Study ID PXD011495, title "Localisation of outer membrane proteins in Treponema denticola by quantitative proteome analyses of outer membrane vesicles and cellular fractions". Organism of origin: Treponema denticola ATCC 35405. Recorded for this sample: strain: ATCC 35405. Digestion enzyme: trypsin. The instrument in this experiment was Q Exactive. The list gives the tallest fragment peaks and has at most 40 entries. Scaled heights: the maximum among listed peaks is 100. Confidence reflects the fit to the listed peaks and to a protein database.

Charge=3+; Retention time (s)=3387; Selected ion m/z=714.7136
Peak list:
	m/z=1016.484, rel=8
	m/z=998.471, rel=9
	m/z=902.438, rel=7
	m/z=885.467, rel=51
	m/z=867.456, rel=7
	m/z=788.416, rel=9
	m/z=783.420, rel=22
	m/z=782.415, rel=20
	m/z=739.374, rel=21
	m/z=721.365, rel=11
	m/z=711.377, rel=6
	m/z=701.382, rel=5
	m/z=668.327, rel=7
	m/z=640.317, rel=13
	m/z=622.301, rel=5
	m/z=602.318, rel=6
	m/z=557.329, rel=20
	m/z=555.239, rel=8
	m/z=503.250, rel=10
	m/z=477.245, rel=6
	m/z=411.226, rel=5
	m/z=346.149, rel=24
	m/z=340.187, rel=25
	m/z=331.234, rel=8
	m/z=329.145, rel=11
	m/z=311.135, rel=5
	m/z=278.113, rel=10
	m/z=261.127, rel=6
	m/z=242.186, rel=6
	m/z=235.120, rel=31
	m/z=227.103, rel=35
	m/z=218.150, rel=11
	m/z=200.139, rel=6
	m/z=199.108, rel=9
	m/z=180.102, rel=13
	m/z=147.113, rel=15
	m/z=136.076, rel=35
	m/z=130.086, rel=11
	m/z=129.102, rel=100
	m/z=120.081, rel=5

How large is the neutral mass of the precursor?
Take the m/z, subtract 1.00728, multiply what remains by 3, and you get 2141.119 Da.

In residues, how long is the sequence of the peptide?
Peptide length = 19 residues.

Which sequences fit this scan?
HPEIYVYNLKPSGSPELAK
Assignment confidence: 99%

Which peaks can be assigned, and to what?
129.102 = y1-18, 130.086 = y1-17, 136.076 = Imm-Y, 147.113 = y1, 199.108 = int. PE-28, 200.139 = y2-18, 218.150 = y2, 227.103 = int. PE, 235.120 = b2, 242.186 = int. LK, 278.113 = int. YN, 329.145 = int. PSGS, 331.234 = y3, 340.187 = int. PEI, 346.149 = b3-18, 411.226 = int. PELA, 477.245 = b4, 503.250 = int. PEIY, 555.239 = int. PSGSPE, 557.329 = y5, 602.318 = int. PEIYV, 622.301 = b5-18, 701.382 = y7, 739.374 = b6, 788.416 = y8, 867.456 = y9-18, 885.467 = y9, 902.438 = b7, 998.471 = b8-18, 1016.484 = b8

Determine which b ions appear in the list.
b2, b4, b6, b7 and b8.